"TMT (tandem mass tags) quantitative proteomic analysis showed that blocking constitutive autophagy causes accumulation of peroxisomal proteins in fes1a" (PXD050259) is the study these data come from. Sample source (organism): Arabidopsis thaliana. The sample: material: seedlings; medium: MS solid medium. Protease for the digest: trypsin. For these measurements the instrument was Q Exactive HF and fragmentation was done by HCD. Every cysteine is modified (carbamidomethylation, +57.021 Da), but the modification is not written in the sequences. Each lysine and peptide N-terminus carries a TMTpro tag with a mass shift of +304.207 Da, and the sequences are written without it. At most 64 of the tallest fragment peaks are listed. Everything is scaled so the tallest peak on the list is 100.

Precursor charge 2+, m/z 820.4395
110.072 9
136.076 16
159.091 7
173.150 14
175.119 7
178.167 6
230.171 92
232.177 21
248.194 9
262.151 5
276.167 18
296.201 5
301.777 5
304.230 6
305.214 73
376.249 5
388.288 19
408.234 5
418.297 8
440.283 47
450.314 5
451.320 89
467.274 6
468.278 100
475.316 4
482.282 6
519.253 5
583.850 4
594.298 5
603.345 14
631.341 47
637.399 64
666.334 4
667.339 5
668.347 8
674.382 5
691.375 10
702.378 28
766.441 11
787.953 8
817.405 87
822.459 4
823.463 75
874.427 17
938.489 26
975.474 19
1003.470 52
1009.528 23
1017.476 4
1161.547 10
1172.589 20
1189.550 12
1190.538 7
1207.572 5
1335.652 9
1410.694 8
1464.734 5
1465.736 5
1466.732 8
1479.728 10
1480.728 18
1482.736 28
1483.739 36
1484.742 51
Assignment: YYADGEWK
Chance of being right: 90%
PTMs: only the fixed ones
Calculated monoisotopic mass: 1638.8539 Da
Mass error: +6.4 ppm
Matched intensity: 63%
Bonds covered: 7 of 7
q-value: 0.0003
Order not shown by the fragments: none
Interpreted peaks:
* 136.08 = imm Y
* 159.09 = imm W
* 305.21 = cleaved tag
* 440.28 = a1
* 451.32 = y1
* 468.28 = b1
* 603.35 = a2
* 631.34 = b2
* 637.40 = y2
* 674.38 = a3
* 702.38 = b3
* 766.44 = y3
* 817.41 = b4
* 823.46 = y4
* 874.43 = b5
* 938.49 = y5
* 975.47 = a6
* 1003.47 = b6
* 1009.53 = y6
* 1161.55 = a7
* 1172.59 = y7
* 1189.55 = b7